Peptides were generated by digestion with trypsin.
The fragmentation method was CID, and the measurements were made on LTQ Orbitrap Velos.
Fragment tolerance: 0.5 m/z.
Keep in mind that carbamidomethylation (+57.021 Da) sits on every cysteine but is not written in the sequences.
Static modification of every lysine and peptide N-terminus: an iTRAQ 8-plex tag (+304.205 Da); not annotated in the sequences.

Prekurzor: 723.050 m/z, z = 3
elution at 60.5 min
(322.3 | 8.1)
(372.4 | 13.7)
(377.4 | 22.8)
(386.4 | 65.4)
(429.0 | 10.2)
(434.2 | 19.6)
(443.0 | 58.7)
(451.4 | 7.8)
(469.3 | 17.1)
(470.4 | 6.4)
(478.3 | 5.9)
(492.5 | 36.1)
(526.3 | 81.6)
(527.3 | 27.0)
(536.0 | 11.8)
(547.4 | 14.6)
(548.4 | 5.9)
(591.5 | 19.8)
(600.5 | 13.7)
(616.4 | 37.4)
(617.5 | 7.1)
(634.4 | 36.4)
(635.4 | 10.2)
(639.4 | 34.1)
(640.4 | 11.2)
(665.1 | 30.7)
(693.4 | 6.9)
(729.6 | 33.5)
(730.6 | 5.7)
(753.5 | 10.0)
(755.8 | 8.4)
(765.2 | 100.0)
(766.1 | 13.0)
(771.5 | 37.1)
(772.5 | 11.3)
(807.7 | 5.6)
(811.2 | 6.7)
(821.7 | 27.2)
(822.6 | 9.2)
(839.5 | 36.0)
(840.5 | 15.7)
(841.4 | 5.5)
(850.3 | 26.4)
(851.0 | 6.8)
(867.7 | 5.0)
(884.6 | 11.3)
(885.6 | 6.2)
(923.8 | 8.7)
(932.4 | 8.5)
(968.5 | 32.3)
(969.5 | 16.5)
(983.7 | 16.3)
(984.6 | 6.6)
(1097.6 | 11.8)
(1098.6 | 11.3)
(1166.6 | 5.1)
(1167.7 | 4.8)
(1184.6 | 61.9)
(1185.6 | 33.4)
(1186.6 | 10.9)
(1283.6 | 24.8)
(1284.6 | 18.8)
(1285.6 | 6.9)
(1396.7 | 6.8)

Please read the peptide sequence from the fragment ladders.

Charge 3+ and m/z 723.050 put the neutral mass of the precursor at 2166.128 Da.

The y ladder begins at 19.018 (water plus a proton) and is read from the C-terminus:
y2 322.3: +303.3 = a gap consistent with F + R, or M(+15.99) + R
y3 469.3: +147.0 = F
y4 526.3: +57.0 = G
y5 639.4: +113.1 = L/I
y7 839.5: +200.1 = a gap consistent with A + E, or L/I + S, or T + V
y8 968.5: +129.0 = E
y9 1097.6: +129.1 = E
y10 1184.6: +87.0 = S
y11 1283.6: +99.0 = V
y12 1396.7: +113.1 = L/I
Last y ion to whole peptide (MH+): 770.4 = an unassigned stretch

b series | from N-terminus | start H+ (1.007):
b1 434.2: +433.2 = E with the terminal +304.21
b2 547.4: +113.2 = L/I
b3 634.4: +87.0 = S
b4 771.5: +137.1 = H
b5 884.6: +113.1 = L/I
b6 983.7: +99.1 = V

Reading, N- to C-terminus: ELSHLVSEE[200.1]LGF[303.3] (unresolved stretches are given as masses). L is written for L/I.

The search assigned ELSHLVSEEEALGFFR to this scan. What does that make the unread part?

200.1 = EA (calculated 200.080)
303.3 = FR (calculated 303.170)
The peptide's calculated mass is 2166.126 Da.

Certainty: 99%
Assigned peaks: b11^2+ = 765.2, y4 = 526.3, b4^2+ = 386.4, y10 = 1184.6, b5^2+ = 443.0, b3-H2O = 616.4, b4 = 771.5, b3 = 634.4, b6^2+ = 492.5, y7 = 839.5, y5 = 639.4, b10^2+ = 729.6, y10 isotope = 1185.6, y8 = 968.5, b9^2+ = 665.1, b12^2+ = 821.7, y4 isotope = 527.3, b13^2+ = 850.3, y11 = 1283.6, b8-H2O^2+ = 591.5, b1 = 434.2, y11 isotope = 1284.6, y3 = 469.3, y8 isotope = 969.5, b6 = 983.7, y7 isotope = 840.5, b2 = 547.4, b8^2+ = 600.5, y9 = 1097.6, b7^2+ = 536.0, b5 = 884.6, b4 isotope = 772.5, y5 isotope = 640.4, b3 isotope = 635.4, b4-H2O = 753.5, b14^2+ = 923.8, y2 = 322.3, y3-H2O = 451.4, b3-H2O isotope = 617.5, y6-NH3 = 693.4, y12 = 1396.7, y14^2+ = 811.2, b6 isotope = 984.6, y3 isotope = 470.4, b5 isotope = 885.6, b2 isotope = 548.4, y10-H2O = 1166.6, y15^2+ = 867.7